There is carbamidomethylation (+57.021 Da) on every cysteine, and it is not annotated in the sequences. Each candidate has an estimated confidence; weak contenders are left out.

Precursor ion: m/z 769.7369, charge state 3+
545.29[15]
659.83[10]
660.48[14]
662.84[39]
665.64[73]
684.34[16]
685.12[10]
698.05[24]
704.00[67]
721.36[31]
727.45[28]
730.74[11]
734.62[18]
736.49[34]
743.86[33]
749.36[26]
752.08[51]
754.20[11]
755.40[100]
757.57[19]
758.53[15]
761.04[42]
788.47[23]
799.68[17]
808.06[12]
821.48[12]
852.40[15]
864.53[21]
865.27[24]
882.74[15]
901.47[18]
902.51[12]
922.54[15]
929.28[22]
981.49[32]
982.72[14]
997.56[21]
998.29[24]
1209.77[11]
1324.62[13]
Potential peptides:
1) TPDHEIQGSKEALIQDLERK - 0.90
Precursor error: +1.0 ppm | Intensity explained: 40% | Backbone bonds with an ion: 11 of 19 | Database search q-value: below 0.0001 | Source protein: Myotilin (Myot, Q9JIF9) | Residues: 144-163 | Observed mass: 2306.189 Da | Order taken from the database: P2-D3, G8-L13, L17-R19
Marked peaks: y4 at 545.29, y5 at 660.48, y6 at 788.47, y7 at 901.47, y13++ at 743.86, y14++ at 808.06, y15++ at 864.53, y16++ at 929.28, y17+++ at 665.64, y19+++ at 736.49, b7 at 821.48, b19+++ at 721.36, b13++ or y18+++ at 704.00, y17++ or y8-NH3 at 997.56, y7 13C at 902.51

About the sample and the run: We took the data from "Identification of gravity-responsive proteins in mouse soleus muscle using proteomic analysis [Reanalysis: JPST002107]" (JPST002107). The analysed material came from Mus musculus. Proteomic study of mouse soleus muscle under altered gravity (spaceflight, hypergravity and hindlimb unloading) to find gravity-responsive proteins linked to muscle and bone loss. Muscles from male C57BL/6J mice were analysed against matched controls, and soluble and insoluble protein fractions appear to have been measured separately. Digestion was done with trypsin. Run on LTQ Orbitrap Elite. Fragment tolerance: 0.5 m/z.